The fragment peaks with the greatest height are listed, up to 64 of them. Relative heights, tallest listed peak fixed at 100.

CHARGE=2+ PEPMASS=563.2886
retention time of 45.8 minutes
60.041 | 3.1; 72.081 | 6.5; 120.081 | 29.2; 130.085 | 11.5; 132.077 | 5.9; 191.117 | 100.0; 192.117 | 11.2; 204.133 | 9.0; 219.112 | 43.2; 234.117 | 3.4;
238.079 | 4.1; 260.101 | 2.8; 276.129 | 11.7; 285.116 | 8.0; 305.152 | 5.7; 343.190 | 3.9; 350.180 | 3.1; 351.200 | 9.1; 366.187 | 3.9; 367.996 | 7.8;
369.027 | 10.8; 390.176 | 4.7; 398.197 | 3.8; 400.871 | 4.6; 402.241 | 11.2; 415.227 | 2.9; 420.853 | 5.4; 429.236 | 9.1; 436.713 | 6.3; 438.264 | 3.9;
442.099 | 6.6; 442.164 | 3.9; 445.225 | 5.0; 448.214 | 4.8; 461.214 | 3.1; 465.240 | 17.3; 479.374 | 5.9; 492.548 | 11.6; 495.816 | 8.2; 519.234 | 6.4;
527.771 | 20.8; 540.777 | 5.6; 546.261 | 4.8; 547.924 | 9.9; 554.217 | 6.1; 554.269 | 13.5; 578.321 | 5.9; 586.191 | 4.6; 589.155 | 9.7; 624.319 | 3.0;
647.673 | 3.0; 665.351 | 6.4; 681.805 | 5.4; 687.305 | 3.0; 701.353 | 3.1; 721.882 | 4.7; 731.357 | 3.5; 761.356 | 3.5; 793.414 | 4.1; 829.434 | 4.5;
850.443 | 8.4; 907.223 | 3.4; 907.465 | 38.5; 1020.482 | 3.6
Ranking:
1. AFGGQSLNFGK: 0.99
Modified residues: none
Calculated mass: 1124.5615 Da
Precursor mass error: +1.1 ppm
Matched intensity: 58%
Assignments:
60.041 | 3.1 = ?; 72.081 | 6.5 = ?; 120.081 | 29.2 = immonium F; 130.085 | 11.5 = y(1)-NH3; 132.077 | 5.9 = ?; 191.117 | 100.0 = a(2); 192.117 | 11.2 = ?; 204.133 | 9.0 = y(2); 219.112 | 43.2 = b(2); 234.117 | 3.4 = ?;
238.079 | 4.1 = ?; 260.101 | 2.8 = ?; 276.129 | 11.7 = b(3); 285.116 | 8.0 = ?; 305.152 | 5.7 = ?; 343.190 | 3.9 = ?; 350.180 | 3.1 = ?; 351.200 | 9.1 = y(3); 366.187 | 3.9 = ?; 367.996 | 7.8 = ?;
369.027 | 10.8 = ?; 390.176 | 4.7 = int FGGQ; 398.197 | 3.8 = ?; 400.871 | 4.6 = ?; 402.241 | 11.2 = ?; 415.227 | 2.9 = ?; 420.853 | 5.4 = ?; 429.236 | 9.1 = ?; 436.713 | 6.3 = ?; 438.264 | 3.9 = ?;
442.099 | 6.6 = ?; 442.164 | 3.9 = ?; 445.225 | 5.0 = y(9)-H2O^2; 448.214 | 4.8 = y(4)-NH3; 461.214 | 3.1 = b(5); 465.240 | 17.3 = y(4); 479.374 | 5.9 = ?; 492.548 | 11.6 = ?; 495.816 | 8.2 = ?; 519.234 | 6.4 = ?;
527.771 | 20.8 = y(10)^2; 540.777 | 5.6 = ?; 546.261 | 4.8 = ?; 547.924 | 9.9 = ?; 554.217 | 6.1 = ?; 554.269 | 13.5 = precursor-H2O^2; 578.321 | 5.9 = y(5); 586.191 | 4.6 = ?; 589.155 | 9.7 = ?; 624.319 | 3.0 = ?;
647.673 | 3.0 = ?; 665.351 | 6.4 = y(6); 681.805 | 5.4 = ?; 687.305 | 3.0 = ?; 701.353 | 3.1 = ?; 721.882 | 4.7 = ?; 731.357 | 3.5 = ?; 761.356 | 3.5 = ?; 793.414 | 4.1 = y(7); 829.434 | 4.5 = ?;
850.443 | 8.4 = y(8); 907.223 | 3.4 = ?; 907.465 | 38.5 = y(9); 1020.482 | 3.6 = ?

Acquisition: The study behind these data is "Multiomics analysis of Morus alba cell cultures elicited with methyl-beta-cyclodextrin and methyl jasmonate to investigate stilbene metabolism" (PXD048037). Species of origin: Morus alba. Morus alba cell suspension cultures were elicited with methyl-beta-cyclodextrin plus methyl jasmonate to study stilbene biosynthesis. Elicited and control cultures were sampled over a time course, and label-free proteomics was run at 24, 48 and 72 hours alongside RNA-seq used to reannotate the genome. The sample: material: suspension culture cells; extract: total protein, phenol extraction, tryptic digest; treatment: control (unelicited); time: 24 h. The digestion used trypsin. The fragmentation method was CID, and the measurements were made on 6550 iFunnel Q-TOF LC/MS.